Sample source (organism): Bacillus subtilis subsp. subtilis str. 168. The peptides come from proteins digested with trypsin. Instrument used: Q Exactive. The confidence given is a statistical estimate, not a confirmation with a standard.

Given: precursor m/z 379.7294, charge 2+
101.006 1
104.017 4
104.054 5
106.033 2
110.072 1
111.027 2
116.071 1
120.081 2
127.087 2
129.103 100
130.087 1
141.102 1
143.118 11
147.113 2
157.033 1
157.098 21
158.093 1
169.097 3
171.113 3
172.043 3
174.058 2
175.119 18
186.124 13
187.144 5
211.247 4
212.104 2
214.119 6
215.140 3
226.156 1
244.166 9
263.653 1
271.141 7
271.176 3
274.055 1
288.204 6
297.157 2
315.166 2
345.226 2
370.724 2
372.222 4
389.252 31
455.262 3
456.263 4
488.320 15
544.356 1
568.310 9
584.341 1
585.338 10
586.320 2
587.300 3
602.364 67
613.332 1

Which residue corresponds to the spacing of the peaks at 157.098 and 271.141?
The observed gap, 114.043, agrees with the residue mass of asparagine (N), 114.043.

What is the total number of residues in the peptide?
Residue count: 7.

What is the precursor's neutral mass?
That works out to 757.444 Da: (m/z − 1.00728) × 2.

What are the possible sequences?
GVNVTIR
Probability: 99%

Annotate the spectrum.
* 129.10 = a2
* 157.10 = b2
* 158.09 = y1-NH3
* 175.12 = y1
* 186.12 = VN-CO internal
* 187.14 = TI-CO internal
* 214.12 = VN internal
* 215.14 = TI internal
* 271.14 = b3
* 271.18 = y2-NH3
* 288.20 = y2
* 297.16 = NVT-H2O internal
* 315.17 = NVT internal
* 370.72 = p-H2O²⁺
* 372.22 = y3-NH3
* 389.25 = y3
* 488.32 = y4
* 584.34 = b6
* 585.34 = y5-NH3
* 602.36 = y5

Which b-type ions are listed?
b2, b3 and b6.

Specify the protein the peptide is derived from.
Probable dual-specificity RNA methyltransferase RlmN (rlmN, O34617), residues 333 to 339.

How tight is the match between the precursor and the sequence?
The calculated value is m/z 379.7296, and the resulting error is -0.5 ppm.

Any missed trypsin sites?
No, none.